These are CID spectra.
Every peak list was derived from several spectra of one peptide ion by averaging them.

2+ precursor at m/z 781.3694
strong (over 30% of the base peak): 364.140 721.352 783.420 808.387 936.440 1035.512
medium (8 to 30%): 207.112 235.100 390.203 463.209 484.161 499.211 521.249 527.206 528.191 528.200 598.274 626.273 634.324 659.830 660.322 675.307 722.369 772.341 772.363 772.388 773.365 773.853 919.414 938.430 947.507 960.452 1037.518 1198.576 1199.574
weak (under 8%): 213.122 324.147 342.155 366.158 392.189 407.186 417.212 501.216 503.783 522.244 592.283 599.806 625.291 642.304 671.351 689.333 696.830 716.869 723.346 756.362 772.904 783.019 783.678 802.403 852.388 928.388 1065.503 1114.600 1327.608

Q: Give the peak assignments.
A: y4 390.203; y5 +M 521.249; y6 +I 634.324; y7 +S 721.352; y8 +S 808.387; y9 +Q 936.440; y10 +V 1035.512; y11 +Y 1198.576; y12 +E 1327.608; b2 +AY 235.100; b3 +E 364.140; b4 +Y 527.206; b5 +V 626.273; b8 +QSS 928.388; y9-NH3 919.414; a2 207.112; a4 499.211; a5 598.274; parent-H2O++ 772.363; b4 iso1 528.200; y11 iso1 1199.574

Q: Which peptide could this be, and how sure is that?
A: AYEYVQSSIMGASR (99%)

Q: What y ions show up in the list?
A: y4, y5, y6, y7, y8, y9, y10, y11 and y12.

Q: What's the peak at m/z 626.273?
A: The annotation at m/z 626.273 is b5, which stands for the first 5 residues (AYEYV), charge 1+.